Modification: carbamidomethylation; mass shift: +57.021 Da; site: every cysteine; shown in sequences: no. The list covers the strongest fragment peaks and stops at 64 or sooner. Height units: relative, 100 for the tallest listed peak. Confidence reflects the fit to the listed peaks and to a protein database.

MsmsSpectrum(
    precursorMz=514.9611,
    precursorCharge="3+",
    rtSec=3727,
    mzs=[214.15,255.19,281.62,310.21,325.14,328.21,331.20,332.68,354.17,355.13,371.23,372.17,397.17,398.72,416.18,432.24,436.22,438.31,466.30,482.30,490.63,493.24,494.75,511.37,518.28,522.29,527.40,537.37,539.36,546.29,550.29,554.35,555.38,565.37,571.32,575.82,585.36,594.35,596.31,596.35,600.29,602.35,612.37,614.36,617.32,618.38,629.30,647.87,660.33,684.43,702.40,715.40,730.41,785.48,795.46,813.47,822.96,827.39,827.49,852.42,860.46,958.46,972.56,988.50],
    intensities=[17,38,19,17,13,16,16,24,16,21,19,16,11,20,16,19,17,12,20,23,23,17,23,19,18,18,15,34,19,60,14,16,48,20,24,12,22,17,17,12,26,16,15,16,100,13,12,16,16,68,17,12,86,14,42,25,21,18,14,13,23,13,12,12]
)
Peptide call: VKLTLEEIANGVEK, probable
Theoretical neutral mass: 1541.8665 Da
Explained intensity: 41%
Bond coverage: 6 of 13
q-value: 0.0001
From protein: Chaperone protein DnaJ (dnaJ, A0A1M5JP39)
Location: 130-143
Precursor neutral mass: 1541.861 Da
Order not shown by the fragments: V1-L5, G11-K14
Ions assigned:
b7-NH3++ 398.72
y4 432.24
y9++ 494.75
b5-H2O 537.37
y5 546.29
b5 555.38
b11-H2O++ 575.82
y6-NH3 600.29
y6 617.32
b6 684.43
y7 730.41
a7 785.48
b7-H2O 795.46
b7 813.47
y9 988.50

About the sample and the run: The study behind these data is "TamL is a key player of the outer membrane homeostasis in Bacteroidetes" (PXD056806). The sample analysed here came from Flavobacterium johnsoniae. Sample details: medium: CYE medium. Peptides were produced with trypsin as the protease. The peptides were measured on timsTOF Pro.